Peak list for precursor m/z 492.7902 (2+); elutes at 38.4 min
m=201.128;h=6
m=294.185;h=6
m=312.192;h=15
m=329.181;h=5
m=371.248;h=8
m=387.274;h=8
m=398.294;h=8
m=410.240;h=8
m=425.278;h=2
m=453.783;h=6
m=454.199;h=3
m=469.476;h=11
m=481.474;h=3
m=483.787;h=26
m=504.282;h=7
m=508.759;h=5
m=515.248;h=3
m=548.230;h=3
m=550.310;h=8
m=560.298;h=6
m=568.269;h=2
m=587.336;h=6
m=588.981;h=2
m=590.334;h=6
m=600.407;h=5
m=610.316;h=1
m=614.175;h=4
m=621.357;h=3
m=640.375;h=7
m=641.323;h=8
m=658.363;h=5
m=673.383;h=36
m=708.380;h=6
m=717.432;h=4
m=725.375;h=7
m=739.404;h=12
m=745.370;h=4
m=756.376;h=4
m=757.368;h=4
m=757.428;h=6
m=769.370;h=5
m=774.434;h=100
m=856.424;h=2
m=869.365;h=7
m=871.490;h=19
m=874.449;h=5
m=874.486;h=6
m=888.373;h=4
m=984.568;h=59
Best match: [+26.0157]-IATIGENIK
Confidence in the match: 0.60
Precursor neutral mass: 983.566 Da
Fragment assignments:
294.185,b3-H2O+
312.192,b3+
425.278,b4+
483.787,p-H2O++
560.298,y5+
673.383,y6+
725.375,b7+
774.434,y7+
984.568,p+

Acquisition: Sample from Arabidopsis thaliana. Experimental condition: material: flower buds; genotype: pPCNA1-PCNA1-TagRFP expressing; treatment: pull-down with RFP-Trap; extract: formaldehyde cross-linked RFP-Trap immunoprecipitate. The proteins were cleaved with trypsin. The instrument was timsTOF Pro 2.